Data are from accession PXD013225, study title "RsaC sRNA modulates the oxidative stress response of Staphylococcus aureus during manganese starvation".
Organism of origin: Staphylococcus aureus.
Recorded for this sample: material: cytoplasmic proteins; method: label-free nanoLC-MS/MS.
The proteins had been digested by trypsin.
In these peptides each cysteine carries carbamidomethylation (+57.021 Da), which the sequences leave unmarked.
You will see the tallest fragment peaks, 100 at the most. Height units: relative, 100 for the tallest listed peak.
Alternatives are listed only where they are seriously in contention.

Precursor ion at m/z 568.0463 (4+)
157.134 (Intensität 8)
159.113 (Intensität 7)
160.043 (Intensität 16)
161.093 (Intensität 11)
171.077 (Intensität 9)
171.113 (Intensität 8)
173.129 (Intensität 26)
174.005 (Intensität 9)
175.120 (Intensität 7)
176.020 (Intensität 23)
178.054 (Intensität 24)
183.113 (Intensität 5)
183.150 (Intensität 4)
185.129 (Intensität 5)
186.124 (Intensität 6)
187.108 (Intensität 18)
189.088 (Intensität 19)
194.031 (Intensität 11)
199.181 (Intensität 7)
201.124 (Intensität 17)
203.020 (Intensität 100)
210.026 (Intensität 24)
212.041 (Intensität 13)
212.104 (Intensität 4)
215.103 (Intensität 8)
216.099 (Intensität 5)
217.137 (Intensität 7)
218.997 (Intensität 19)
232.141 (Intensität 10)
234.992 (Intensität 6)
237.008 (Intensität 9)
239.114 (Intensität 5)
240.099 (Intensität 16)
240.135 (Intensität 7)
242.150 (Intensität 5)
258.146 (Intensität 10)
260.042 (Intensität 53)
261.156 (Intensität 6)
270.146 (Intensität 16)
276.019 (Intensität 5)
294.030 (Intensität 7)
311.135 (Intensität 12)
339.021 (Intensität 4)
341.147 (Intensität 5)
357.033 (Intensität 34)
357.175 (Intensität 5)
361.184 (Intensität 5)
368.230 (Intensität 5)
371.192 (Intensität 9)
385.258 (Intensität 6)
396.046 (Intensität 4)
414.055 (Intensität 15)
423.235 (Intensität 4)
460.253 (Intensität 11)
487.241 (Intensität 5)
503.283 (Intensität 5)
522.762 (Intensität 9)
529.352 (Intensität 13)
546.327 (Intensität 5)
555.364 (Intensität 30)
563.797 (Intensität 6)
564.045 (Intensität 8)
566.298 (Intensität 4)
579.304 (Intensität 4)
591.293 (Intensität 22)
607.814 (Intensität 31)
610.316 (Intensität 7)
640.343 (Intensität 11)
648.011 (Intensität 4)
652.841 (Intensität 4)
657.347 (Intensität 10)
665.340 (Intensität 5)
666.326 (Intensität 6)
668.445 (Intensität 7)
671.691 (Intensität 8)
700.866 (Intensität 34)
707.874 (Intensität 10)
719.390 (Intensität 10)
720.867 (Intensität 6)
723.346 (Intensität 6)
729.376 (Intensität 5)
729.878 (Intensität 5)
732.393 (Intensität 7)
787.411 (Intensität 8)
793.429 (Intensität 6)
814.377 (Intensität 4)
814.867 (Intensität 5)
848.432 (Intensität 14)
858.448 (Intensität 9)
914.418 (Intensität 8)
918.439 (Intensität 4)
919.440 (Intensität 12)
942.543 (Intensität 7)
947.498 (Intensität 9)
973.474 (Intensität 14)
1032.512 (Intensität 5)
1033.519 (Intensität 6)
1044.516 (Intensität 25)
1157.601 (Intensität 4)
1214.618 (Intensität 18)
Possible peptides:
1. QQALNEGKPENIVEKMVEGR - confident, 99%
Modifications: none
Elemental formula: C95H161N29O33S
Monoisotopic mass: 2268.1532 Da
Bond coverage: 13 of 19
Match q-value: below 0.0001
Taxon: Staphylococcus aureus
Precursor neutral mass: 2268.156 Da
Peak assignments: y1 175.120, y2 232.141, b2-H2O 239.114, b2-NH3 240.099, b3-NH3 311.135, y3 361.184, b4-H2O 423.235, y4 460.253, y10-NH3++ 579.304, y5 591.293, y16+++ 610.316, y17+++ 648.011, b12-H2O++ 652.841, b6-H2O 666.326, y18+++ 671.691, y12++ 700.866, y6 719.390, b7-H2O 723.346, y14++ 793.429, y7 848.432, y8 947.498, y10-NH3 1157.601
Likely also present: STVTVGLADAFHELNK (3+), giving b2 189.088, y2 261.156, y4 503.283, y5 640.343, y6 787.411, y7 858.448, y8 973.474, y9 1044.516, y11 1214.618